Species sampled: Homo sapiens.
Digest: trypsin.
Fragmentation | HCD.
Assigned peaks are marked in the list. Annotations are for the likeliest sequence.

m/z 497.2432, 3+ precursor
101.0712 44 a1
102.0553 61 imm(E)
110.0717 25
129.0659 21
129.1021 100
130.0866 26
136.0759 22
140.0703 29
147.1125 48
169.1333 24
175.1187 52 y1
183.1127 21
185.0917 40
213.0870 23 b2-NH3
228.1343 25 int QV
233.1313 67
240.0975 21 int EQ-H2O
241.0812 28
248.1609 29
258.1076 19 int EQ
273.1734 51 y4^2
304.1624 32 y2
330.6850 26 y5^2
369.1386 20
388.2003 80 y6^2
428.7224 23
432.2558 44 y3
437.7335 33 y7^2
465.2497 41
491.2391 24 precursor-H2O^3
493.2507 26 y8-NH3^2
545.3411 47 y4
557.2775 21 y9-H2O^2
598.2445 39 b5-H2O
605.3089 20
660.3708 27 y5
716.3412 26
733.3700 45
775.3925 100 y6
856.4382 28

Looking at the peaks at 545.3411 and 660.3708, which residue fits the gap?
Between the peaks lies a gap of 115.0297, matching aspartate (D), for which the residue mass is 115.0269.

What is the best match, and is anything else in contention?
QTEEQVN[+0.9840]DLKER - 95%

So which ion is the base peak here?
The peak at m/z 775.3925 belongs to y6, i.e. the last 6 residues (NDLKER), charge 1+.